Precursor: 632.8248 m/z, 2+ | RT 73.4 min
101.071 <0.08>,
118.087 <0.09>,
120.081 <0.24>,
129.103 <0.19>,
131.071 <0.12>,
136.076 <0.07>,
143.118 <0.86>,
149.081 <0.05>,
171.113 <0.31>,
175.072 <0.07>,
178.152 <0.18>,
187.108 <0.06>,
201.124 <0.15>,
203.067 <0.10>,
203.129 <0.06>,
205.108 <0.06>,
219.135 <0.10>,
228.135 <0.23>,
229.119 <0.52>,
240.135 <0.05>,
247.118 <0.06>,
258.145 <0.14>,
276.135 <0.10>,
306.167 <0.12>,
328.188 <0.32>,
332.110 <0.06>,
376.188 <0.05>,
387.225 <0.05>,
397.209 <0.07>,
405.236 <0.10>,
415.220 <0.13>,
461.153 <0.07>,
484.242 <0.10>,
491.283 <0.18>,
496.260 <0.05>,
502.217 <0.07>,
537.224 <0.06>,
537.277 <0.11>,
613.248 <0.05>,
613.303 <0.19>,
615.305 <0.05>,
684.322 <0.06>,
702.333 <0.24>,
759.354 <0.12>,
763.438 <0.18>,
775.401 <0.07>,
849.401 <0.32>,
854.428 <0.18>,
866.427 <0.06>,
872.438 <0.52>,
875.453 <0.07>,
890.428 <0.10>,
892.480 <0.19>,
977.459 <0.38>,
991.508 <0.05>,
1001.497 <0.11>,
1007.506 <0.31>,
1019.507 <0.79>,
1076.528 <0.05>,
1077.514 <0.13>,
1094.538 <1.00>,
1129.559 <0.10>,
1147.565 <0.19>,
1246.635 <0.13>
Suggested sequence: GLSDEEKLFQV
Match confidence: 99%
Other candidates: none found
PTMs: none | Calculated monoisotopic mass: 1263.6347 Da | Matched intensity: 65% | Bonds covered: 8 of 10 | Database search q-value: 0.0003
Fragment ions:
101.071 <0.08> "imm. Q",
118.087 <0.09> "y1",
120.081 <0.24> "imm. F",
129.103 <0.19> "none",
131.071 <0.12> "none",
136.076 <0.07> "none",
143.118 <0.86> "a2",
149.081 <0.05> "none",
171.113 <0.31> "b2",
175.072 <0.07> "internal SD-CO",
178.152 <0.18> "none",
187.108 <0.06> "none",
201.124 <0.15> "internal LS",
203.067 <0.10> "internal SD",
203.129 <0.06> "none",
205.108 <0.06> "none",
219.135 <0.10> "none",
228.135 <0.23> "y2-H2O",
229.119 <0.52> "y2-NH3",
240.135 <0.05> "b3-H2O",
247.118 <0.06> "none",
258.145 <0.14> "b3",
276.135 <0.10> "internal FQ",
306.167 <0.12> "none",
328.188 <0.32> "none",
332.110 <0.06> "internal SDE",
376.188 <0.05> "y3-NH3",
387.225 <0.05> "none",
397.209 <0.07> "none",
405.236 <0.10> "none",
415.220 <0.13> "none",
461.153 <0.07> "internal SDEE",
484.242 <0.10> "none",
491.283 <0.18> "none",
496.260 <0.05> "none",
502.217 <0.07> "b5",
537.224 <0.06> "none",
537.277 <0.11> "none",
613.248 <0.05> "b6-H2O",
613.303 <0.19> "none",
615.305 <0.05> "none",
684.322 <0.06> "none",
702.333 <0.24> "none",
759.354 <0.12> "b7",
763.438 <0.18> "y6",
775.401 <0.07> "none",
849.401 <0.32> "none",
854.428 <0.18> "b8-H2O",
866.427 <0.06> "none",
872.438 <0.52> "b8",
875.453 <0.07> "y7-NH3",
890.428 <0.10> "none",
892.480 <0.19> "y7",
977.459 <0.38> "none",
991.508 <0.05> "a9",
1001.497 <0.11> "b9-H2O",
1007.506 <0.31> "y8",
1019.507 <0.79> "b9",
1076.528 <0.05> "y9-H2O",
1077.514 <0.13> "y9-NH3",
1094.538 <1.00> "y9",
1129.559 <0.10> "b10-H2O",
1147.565 <0.19> "b10",
1246.635 <0.13> "none"

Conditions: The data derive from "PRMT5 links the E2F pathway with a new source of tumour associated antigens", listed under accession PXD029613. In terms of species, the sample is from Homo sapiens. Recorded for this sample: strain: HCT116; material: colon cancer cells. No protease was used to prepare these peptides. MS instrument: Orbitrap Fusion Lumos.